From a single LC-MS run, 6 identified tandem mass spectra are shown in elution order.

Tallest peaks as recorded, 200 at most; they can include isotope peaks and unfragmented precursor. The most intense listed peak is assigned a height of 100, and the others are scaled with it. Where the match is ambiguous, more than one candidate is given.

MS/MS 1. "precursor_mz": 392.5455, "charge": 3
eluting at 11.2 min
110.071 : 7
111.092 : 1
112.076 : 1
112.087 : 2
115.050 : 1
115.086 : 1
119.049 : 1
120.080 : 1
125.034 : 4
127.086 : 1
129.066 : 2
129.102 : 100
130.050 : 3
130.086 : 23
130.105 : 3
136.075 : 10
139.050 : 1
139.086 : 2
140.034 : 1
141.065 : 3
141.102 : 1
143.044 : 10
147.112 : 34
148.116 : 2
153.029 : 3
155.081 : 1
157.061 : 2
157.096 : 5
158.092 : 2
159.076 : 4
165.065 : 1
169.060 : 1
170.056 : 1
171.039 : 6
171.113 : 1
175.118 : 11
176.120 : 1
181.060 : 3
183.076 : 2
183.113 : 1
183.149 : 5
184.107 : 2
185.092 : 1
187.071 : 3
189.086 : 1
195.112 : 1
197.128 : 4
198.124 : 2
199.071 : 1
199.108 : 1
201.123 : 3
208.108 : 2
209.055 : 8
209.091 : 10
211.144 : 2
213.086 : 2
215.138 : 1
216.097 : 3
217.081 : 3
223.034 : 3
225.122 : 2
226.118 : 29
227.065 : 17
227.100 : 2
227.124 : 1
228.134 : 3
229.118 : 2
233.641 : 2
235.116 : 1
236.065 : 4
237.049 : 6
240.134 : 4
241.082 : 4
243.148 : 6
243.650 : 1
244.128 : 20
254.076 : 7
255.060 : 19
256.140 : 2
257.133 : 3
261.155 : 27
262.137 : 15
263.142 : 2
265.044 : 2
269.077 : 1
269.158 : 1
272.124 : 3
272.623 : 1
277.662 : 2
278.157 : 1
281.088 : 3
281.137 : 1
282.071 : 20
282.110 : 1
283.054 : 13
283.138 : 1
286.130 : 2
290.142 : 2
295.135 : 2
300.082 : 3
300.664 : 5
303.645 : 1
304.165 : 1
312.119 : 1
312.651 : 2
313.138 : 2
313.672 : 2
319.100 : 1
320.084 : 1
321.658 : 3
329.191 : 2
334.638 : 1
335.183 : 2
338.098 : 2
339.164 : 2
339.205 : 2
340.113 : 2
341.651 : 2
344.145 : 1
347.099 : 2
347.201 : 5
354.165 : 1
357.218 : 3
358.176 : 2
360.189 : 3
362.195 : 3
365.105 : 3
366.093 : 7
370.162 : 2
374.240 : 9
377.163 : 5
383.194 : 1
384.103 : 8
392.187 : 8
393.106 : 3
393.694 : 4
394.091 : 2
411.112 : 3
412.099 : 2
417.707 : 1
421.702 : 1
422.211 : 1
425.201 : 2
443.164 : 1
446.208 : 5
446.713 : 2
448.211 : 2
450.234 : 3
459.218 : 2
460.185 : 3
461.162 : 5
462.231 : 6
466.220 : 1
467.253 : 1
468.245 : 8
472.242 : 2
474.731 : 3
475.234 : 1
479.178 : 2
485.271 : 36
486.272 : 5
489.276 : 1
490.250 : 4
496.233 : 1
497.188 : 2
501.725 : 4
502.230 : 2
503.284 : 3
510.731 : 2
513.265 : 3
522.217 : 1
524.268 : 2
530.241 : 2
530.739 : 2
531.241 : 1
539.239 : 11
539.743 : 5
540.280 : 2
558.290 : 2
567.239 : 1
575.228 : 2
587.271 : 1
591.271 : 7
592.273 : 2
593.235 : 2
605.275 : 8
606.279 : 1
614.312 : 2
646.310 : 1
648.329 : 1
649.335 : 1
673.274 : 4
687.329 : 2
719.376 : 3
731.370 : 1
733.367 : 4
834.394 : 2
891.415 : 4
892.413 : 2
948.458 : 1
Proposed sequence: KVSQKDIDDK - high
Chemical formula: C49H86N14O19
Calculated monoisotopic mass: 1174.6194 Da
Bonds covered: 8 of 9
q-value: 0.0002
Marked peaks: 129.102 [y1-H2O], 130.086 [y1-NH3], 130.105 [y1-H2O isotope], 147.112 [y1], 148.116 [y1 isotope], 189.086 [y3++], 211.144 [b2-NH3], 244.128 [y2-H2O], 262.137 [y2], 263.142 [y2 isotope], 277.662 [b5-NH3++], 335.183 [b6-NH3++], 358.176 [y6-H2O++], 377.163 [y3], 422.211 [y7-H2O++], 466.220 [y8-NH3++], 472.242 [y4-H2O], 474.731 [y8++], 475.234 [y8++ isotope], 490.250 [y4], 524.268 [y9++], 587.271 [y5-H2O], 605.275 [y5], 606.279 [y5 isotope], 733.367 [y6], 948.458 [y8]

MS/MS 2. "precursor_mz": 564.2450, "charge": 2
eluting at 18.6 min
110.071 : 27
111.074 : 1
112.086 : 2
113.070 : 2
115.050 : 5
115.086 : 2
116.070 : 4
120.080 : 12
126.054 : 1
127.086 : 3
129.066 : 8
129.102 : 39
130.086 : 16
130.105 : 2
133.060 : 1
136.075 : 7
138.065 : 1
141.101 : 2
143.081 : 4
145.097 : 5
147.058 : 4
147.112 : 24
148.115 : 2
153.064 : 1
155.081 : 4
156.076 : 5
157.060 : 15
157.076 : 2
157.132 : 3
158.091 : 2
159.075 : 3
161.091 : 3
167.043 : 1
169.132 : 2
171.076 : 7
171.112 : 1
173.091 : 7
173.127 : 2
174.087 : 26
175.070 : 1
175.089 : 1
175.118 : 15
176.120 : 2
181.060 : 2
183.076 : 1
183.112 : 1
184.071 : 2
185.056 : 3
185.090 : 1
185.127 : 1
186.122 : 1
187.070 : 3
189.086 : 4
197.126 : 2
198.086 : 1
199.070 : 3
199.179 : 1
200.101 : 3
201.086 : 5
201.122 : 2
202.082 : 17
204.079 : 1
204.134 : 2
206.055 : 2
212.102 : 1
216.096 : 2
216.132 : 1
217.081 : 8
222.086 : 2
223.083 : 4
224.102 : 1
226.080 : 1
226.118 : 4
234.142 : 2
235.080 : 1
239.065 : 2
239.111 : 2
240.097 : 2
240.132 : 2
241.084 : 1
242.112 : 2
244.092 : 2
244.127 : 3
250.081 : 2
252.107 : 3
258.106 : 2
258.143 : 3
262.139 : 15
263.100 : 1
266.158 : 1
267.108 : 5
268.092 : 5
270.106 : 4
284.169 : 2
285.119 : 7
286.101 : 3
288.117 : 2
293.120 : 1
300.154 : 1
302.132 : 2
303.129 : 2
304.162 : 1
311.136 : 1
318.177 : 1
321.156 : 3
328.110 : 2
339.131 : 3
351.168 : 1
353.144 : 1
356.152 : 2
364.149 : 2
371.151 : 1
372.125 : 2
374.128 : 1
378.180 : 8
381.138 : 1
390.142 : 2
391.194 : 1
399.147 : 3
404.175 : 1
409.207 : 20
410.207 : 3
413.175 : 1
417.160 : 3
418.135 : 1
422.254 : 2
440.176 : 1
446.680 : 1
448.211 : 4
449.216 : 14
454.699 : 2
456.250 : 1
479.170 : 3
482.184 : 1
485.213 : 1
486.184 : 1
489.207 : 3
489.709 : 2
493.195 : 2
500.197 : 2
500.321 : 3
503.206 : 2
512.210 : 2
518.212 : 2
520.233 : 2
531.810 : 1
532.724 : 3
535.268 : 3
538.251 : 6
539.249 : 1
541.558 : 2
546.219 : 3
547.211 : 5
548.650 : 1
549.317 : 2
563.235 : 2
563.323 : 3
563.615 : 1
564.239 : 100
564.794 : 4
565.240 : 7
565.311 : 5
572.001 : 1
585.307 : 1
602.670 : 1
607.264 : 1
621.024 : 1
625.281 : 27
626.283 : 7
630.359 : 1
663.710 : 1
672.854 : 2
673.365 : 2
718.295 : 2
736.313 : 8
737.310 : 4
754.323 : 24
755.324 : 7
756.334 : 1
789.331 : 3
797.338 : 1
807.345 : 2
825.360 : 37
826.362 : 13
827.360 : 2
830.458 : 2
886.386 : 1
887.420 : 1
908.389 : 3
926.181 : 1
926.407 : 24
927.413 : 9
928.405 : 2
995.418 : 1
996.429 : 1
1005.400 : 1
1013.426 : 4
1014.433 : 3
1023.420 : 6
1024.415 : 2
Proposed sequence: NSTAESEFDK - high
Chemical formula: C46H70N12O21
Calculated monoisotopic mass: 1126.4778 Da
Bonds covered: 8 of 9
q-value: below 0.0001
Marked peaks: 120.080 [F immonium], 129.102 [y1-H2O], 130.086 [y1-NH3], 130.105 [y1-H2O isotope], 145.097 [internal-TA-CO], 147.112 [y1], 148.115 [y1 isotope], 155.081 [internal-TA-H2O], 161.091 [internal-ST-CO], 171.076 [internal-ST-H2O], 173.091 [internal-TA], 174.087 [a2], 175.089 [a2 isotope], 183.076 [internal-AE-H2O], 184.071 [b2-H2O], 185.056 [b2-NH3], 189.086 [internal-ST], 199.070 [internal-ES-H2O], 201.086 [internal-AE], 202.082 [b2], 217.081 [internal-ES], 244.127 [y2-H2O], 262.139 [y2], 263.100 [internal-FD], 270.106 [internal-AES-H2O], 285.119 [b3-H2O], 286.101 [b3-NH3], 288.117 [internal-AES], 302.132 [internal-TAE], 303.129 [b3], 356.152 [b4-H2O], 364.149 [internal-SEF], 391.194 [y3-H2O], 404.175 [y7-H2O++], 409.207 [y3], 410.207 [y3 isotope], 417.160 [internal-AESE], 454.699 [y8-H2O++], 486.184 [b5-NH3], 493.195 [internal-ESEF], 503.206 [b5], 520.233 [y4-H2O], 538.251 [y4], 625.281 [y5], 626.283 [y5 isotope], 736.313 [y6-H2O], 737.310 [y6-H2O isotope], 754.323 [y6], 755.324 [y6 isotope], 756.334 [y6 2nd isotope], 807.345 [y7-H2O], 825.360 [y7], 826.362 [y7 isotope], 827.360 [y7 2nd isotope], 908.389 [y8-H2O], 926.407 [y8], 927.413 [y8 isotope]

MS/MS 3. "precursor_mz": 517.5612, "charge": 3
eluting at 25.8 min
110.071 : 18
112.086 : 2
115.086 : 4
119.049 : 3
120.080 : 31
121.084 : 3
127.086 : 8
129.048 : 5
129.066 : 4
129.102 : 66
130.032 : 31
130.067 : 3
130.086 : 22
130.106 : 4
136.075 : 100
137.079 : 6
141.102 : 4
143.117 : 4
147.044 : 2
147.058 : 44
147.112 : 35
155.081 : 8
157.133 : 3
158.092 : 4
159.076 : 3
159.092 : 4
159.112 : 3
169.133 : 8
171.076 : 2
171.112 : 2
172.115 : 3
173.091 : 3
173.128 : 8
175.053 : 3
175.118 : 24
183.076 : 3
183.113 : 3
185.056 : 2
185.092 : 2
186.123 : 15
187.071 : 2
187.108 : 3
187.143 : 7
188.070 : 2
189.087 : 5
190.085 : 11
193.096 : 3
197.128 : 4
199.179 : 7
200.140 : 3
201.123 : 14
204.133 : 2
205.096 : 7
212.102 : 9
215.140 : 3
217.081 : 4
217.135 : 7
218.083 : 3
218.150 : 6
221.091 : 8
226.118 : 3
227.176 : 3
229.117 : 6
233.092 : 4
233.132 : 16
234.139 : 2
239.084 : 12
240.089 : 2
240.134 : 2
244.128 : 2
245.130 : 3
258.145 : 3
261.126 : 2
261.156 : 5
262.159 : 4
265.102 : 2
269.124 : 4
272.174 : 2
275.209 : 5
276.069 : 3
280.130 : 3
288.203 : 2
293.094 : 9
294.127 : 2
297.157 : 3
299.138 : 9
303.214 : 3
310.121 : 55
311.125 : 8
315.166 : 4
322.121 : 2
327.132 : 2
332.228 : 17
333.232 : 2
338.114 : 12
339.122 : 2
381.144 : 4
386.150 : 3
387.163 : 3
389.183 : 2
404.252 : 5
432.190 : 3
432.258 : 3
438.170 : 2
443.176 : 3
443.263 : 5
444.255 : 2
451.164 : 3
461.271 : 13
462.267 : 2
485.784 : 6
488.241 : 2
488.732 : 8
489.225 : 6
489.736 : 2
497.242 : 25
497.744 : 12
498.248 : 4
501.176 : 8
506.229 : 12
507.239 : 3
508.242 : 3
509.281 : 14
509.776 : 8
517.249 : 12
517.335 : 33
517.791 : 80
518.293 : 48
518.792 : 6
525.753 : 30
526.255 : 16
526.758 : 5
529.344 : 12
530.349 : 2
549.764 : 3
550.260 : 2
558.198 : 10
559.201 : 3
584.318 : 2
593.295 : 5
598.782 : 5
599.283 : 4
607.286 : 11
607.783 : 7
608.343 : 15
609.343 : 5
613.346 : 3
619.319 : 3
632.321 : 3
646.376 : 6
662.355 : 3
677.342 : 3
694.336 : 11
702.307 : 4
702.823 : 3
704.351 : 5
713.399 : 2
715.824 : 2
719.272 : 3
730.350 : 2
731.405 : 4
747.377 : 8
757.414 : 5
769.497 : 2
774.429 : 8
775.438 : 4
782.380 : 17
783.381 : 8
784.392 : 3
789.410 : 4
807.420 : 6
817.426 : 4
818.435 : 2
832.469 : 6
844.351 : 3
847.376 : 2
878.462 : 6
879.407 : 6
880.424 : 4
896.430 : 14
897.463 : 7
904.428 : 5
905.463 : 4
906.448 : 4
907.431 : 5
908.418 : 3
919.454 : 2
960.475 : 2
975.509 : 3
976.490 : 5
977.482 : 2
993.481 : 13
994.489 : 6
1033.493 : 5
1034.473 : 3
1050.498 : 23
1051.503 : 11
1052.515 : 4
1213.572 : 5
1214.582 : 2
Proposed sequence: C[+71.0371]YYGPNC[+71.0371]FEGKK - fairly high
Marked peaks: 120.080 [F immonium], 121.084 [F immonium isotope], 127.086 [internal-GP-CO], 129.102 [y1-H2O], 130.086 [y1-NH3], 136.075 [Y immonium], 137.079 [Y immonium isotope], 147.058 [a1], 147.112 [y1], 155.081 [internal-GP], 159.076 [internal-EG-CO], 186.123 [internal-GK], 187.071 [internal-EG], 193.096 [internal-YG-CO], 212.102 [internal-PN], 221.091 [internal-YG], 269.124 [internal-GPN], 275.209 [y2], 294.127 [internal-C[+71.0371]F-CO], 297.157 [internal-EGK-H2O], 299.138 [internal-YY-CO], 310.121 [a2], 311.125 [a2 isotope], 315.166 [internal-EGK], 322.121 [internal-C[+71.0371]F], 327.132 [internal-YY], 332.228 [y3], 333.232 [y3 isotope], 338.114 [b2], 386.150 [internal-PNC[+71.0371]], 432.190 [internal-YGPN], 443.263 [y4-H2O], 451.164 [internal-C[+71.0371]FE], 461.271 [y4], 488.241 [y8-H2O++], 488.732 [y8-NH3++], 497.242 [y8++], 497.744 [y8++ isotope], 498.248 [y8++ 2nd isotope], 501.176 [b3], 525.753 [y9++], 526.255 [y9++ isotope], 526.758 [y9++ 2nd isotope], 558.198 [b4], 559.201 [b4 isotope], 598.782 [y10-NH3++], 599.283 [y10-NH3++ isotope], 607.286 [y10++], 607.783 [y10++ isotope], 608.343 [y5], 609.343 [y5 isotope], 782.380 [y6], 783.381 [y6 isotope], 784.392 [y6 2nd isotope], 879.407 [y7-NH3], 896.430 [y7], 993.481 [y8], 994.489 [y8 isotope], 1050.498 [y9], 1051.503 [y9 isotope], 1052.515 [y9 2nd isotope], 1213.572 [y10], 1214.582 [y10 isotope]

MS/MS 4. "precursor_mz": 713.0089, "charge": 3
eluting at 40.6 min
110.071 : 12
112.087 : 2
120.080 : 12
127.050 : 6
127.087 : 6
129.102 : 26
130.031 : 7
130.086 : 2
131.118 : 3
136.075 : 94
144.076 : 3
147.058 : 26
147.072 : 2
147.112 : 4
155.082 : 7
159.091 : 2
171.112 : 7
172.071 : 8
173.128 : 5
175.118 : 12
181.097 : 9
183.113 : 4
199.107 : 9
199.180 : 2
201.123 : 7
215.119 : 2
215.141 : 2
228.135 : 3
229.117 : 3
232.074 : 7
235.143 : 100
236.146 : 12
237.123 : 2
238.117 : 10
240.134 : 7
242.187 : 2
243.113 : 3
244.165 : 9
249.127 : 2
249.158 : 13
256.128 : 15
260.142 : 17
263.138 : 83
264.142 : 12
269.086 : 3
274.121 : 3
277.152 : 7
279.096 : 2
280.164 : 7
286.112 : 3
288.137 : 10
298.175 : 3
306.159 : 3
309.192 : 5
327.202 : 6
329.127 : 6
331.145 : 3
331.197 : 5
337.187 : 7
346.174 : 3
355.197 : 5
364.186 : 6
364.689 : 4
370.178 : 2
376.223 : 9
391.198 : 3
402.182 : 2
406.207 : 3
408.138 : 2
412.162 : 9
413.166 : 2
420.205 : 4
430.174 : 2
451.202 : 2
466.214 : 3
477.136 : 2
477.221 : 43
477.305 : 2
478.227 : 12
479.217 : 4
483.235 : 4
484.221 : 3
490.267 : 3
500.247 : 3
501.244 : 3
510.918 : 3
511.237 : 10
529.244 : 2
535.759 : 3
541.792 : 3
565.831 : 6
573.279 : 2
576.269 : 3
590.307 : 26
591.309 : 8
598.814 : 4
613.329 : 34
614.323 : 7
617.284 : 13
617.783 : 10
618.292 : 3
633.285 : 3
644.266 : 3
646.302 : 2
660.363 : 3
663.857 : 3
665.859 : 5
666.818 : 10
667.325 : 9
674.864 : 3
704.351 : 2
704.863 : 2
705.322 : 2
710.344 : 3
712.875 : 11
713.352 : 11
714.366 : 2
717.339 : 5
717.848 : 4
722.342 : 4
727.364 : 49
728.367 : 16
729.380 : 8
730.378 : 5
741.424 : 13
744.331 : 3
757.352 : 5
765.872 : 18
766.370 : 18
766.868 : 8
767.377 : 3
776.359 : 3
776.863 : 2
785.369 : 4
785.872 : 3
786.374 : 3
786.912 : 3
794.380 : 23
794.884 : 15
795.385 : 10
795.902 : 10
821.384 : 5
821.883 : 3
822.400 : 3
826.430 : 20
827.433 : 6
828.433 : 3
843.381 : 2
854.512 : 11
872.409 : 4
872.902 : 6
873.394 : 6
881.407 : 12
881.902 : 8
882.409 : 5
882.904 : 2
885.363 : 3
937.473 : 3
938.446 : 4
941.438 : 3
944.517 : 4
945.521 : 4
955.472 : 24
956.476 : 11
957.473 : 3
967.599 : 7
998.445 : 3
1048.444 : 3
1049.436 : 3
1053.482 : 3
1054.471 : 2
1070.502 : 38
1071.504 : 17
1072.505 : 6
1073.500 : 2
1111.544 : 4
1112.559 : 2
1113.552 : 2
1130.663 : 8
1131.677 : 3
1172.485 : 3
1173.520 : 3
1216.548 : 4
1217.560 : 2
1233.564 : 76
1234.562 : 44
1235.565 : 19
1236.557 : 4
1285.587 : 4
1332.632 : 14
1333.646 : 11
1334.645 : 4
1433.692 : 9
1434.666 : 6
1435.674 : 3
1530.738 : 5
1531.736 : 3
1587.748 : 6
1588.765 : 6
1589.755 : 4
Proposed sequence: VYLC[+71.0371]GPTVYDEVHIGNMR - fairly high
Marked peaks: 110.071 [H immonium], 112.087 [R-NH3 immonium], 127.087 [internal-GP-CO], 136.075 [Y immonium], 144.076 [internal-GN-CO], 155.082 [internal-GP], 171.112 [internal-IG], 172.071 [internal-GN], 173.128 [internal-TV-CO], 175.118 [y1], 181.097 [internal-PT-H2O], 183.113 [internal-TV-H2O], 199.107 [internal-PT], 201.123 [internal-TV], 229.117 [internal-EV], 232.074 [internal-C[+71.0371]G], 235.143 [a2], 236.146 [a2 isotope], 238.117 [internal-GPT-H2O], 249.158 [internal-YL-CO], 256.128 [internal-GPT], 260.142 [internal-LC[+71.0371]-CO], 263.138 [b2], 264.142 [b2 isotope], 277.152 [internal-YL], 279.096 [internal-YD], 280.164 [internal-PTV-H2O], 288.137 [internal-LC[+71.0371]], 298.175 [internal-PTV], 306.159 [y2], 329.127 [internal-C[+71.0371]GP], 355.197 [internal-GPTV], 364.186 [y6++], 364.689 [y6++ isotope], 376.223 [b3], 408.138 [internal-YDE], 420.205 [y3], 430.174 [internal-C[+71.0371]GPT], 451.202 [internal-YLC[+71.0371]], 477.221 [y4], 478.227 [y4 isotope], 535.759 [y9++], 573.279 [y5-NH3], 576.269 [internal-PTVYD], 590.307 [y5], 591.309 [y5 isotope], 617.284 [y10++], 617.783 [y10++ isotope], 666.818 [y11++], 667.325 [y11++ isotope], 704.351 [b6], 710.344 [y6-NH3], 717.339 [y12++], 727.364 [y6], 728.367 [y6 isotope], 757.352 [y13-NH3++], 765.872 [y13++], 766.370 [y13++ isotope], 766.868 [y13++ 2nd isotope], 767.377 [y13++ 3rd isotope], 785.369 [y14-H2O++], 785.872 [y14-H2O++ isotope], 786.374 [y14-H2O++ 2nd isotope], 794.380 [y14++], 794.884 [y14++ isotope], 795.385 [y14++ 2nd isotope], 826.430 [y7], 827.433 [y7 isotope], 828.433 [y7 2nd isotope], 872.409 [y15-H2O++], 872.902 [y15-NH3++], 881.407 [y15++], 881.902 [y15++ isotope], 882.409 [y15++ 2nd isotope], 882.904 [y15++ 3rd isotope], 937.473 [y8-H2O], 938.446 [y8-NH3], 955.472 [y8], 956.476 [y8 isotope], 957.473 [y8 2nd isotope], 1053.482 [y9-NH3], 1070.502 [y9], 1071.504 [y9 isotope], 1072.505 [y9 2nd isotope], 1073.500 [y9 3rd isotope], 1216.548 [y10-NH3], 1217.560 [y10-NH3 isotope], 1233.564 [y10], 1234.562 [y10 isotope], 1235.565 [y10 2nd isotope], 1332.632 [y11], 1333.646 [y11 isotope], 1334.645 [y11 2nd isotope], 1433.692 [y12], 1530.738 [y13], 1531.736 [y13 isotope], 1587.748 [y14]

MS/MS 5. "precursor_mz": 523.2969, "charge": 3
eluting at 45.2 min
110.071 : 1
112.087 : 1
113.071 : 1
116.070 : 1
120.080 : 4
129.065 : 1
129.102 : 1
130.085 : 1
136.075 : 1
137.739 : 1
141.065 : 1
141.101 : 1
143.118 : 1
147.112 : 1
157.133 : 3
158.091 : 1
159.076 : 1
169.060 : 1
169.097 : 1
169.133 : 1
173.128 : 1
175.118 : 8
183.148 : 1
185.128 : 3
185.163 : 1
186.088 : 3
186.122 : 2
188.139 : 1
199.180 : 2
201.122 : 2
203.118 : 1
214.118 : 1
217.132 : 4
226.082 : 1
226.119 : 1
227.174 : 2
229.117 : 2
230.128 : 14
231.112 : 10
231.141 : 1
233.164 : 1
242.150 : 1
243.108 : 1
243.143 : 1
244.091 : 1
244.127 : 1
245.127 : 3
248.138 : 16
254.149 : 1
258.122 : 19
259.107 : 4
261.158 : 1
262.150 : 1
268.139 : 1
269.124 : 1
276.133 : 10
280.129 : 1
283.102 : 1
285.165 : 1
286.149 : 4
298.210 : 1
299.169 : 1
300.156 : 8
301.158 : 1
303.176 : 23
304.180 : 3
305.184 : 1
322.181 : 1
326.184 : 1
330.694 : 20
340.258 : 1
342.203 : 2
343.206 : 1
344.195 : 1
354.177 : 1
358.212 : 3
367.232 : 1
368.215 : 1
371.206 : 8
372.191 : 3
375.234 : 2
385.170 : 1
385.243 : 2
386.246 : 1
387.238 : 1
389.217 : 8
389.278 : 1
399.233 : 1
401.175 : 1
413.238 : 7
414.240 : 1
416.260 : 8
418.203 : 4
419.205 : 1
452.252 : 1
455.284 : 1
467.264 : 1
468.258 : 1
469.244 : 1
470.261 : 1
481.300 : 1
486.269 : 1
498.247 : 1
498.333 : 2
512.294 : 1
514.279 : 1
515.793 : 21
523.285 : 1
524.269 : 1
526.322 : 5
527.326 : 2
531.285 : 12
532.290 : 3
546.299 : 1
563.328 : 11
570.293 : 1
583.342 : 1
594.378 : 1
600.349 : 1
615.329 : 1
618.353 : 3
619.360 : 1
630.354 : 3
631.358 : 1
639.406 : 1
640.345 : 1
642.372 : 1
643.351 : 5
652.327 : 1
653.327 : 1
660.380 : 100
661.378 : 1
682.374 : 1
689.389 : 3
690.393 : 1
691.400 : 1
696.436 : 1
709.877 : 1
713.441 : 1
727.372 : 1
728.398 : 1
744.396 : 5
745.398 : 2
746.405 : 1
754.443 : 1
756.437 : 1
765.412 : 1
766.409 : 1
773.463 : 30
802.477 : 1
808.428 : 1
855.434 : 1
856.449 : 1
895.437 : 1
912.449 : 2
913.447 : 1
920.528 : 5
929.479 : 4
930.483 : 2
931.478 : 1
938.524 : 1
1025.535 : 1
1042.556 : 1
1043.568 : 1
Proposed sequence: IADLLIGQNVLDQR - high
Chemical formula: C68H118N20O22
Calculated monoisotopic mass: 1566.8730 Da
Bonds covered: 11 of 13
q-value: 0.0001
Marked peaks: 112.087 [R-NH3 immonium], 157.133 [a2], 158.091 [y1-NH3], 175.118 [y1], 185.128 [b2], 285.165 [y2-H2O], 286.149 [y2-NH3], 299.169 [internal-IGQ], 300.156 [b3], 301.158 [b3 isotope], 303.176 [y2], 304.180 [y2 isotope], 305.184 [y2 2nd isotope], 340.258 [internal-LLI], 342.203 [internal-DLL], 343.206 [internal-DLL isotope], 385.243 [a4], 386.246 [a4 isotope], 401.175 [y3-NH3], 413.238 [b4], 414.240 [b4 isotope], 418.203 [y3], 419.205 [y3 isotope], 455.284 [internal-DLLI], 526.322 [b5], 527.326 [b5 isotope], 531.285 [y4], 532.290 [y4 isotope], 630.354 [y5], 631.358 [y5 isotope], 639.406 [b6], 727.372 [y6-NH3], 744.396 [y6], 745.398 [y6 isotope], 746.405 [y6 2nd isotope], 855.434 [y7-NH3], 912.449 [y8-NH3], 913.447 [y8-NH3 isotope], 929.479 [y8], 930.483 [y8 isotope], 938.524 [b9], 1025.535 [y9-NH3], 1042.556 [y9], 1043.568 [y9 isotope]

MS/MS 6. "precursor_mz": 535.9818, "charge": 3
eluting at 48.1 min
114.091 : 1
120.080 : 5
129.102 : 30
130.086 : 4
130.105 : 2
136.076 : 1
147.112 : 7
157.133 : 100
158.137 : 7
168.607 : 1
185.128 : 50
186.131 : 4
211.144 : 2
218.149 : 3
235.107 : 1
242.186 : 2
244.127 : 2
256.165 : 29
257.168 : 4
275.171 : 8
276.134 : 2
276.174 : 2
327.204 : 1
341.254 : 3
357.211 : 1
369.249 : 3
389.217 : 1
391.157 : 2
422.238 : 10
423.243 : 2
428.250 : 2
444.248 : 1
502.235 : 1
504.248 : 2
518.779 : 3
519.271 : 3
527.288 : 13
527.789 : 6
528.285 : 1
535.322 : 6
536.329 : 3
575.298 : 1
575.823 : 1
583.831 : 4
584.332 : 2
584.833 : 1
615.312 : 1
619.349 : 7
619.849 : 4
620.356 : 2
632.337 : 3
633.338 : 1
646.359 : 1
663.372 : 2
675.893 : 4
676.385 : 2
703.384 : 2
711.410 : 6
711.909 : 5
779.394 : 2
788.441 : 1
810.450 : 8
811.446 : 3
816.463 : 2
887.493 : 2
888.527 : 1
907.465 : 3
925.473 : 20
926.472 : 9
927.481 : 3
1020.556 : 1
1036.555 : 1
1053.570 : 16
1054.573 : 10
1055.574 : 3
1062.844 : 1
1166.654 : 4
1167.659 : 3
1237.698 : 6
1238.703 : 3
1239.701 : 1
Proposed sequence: AIAIAIKDFQIFGAK - high
Chemical formula: C77H124N18O19
Calculated monoisotopic mass: 1604.9290 Da
Bonds covered: 11 of 14
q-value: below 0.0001
Marked peaks: 120.080 [F immonium], 129.102 [y1-H2O], 130.086 [y1-NH3], 130.105 [y1-H2O isotope], 147.112 [y1], 157.133 [a2], 158.137 [a2 isotope], 185.128 [b2], 186.131 [b2 isotope], 218.149 [y2], 242.186 [internal-IK], 244.127 [internal-KD], 256.165 [b3], 257.168 [b3 isotope], 275.171 [y3], 276.134 [internal-FQ], 276.174 [y3 isotope], 341.254 [a4], 357.211 [internal-IKD], 369.249 [b4], 389.217 [internal-FQI], 391.157 [internal-DFQ], 422.238 [y4], 423.243 [y4 isotope], 428.250 [internal-AIKD], 518.779 [y9-NH3++], 527.288 [y9++], 527.789 [y9++ isotope], 583.831 [y10++], 584.332 [y10++ isotope], 584.833 [y10++ 2nd isotope], 619.349 [y11++], 619.849 [y11++ isotope], 620.356 [y11++ 2nd isotope], 646.359 [y6-NH3], 675.893 [y12++], 711.410 [y13++], 711.909 [y13++ isotope], 810.450 [y7], 811.446 [y7 isotope], 907.465 [y8-H2O], 925.473 [y8], 926.472 [y8 isotope], 927.481 [y8 2nd isotope], 1053.570 [y9], 1054.573 [y9 isotope], 1055.574 [y9 2nd isotope], 1166.654 [y10], 1167.659 [y10 isotope], 1237.698 [y11], 1238.703 [y11 isotope], 1239.701 [y11 2nd isotope]

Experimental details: Proteolysis: trypsin. Which instrument and fragmentation? Orbitrap Exploris 480 and HCD.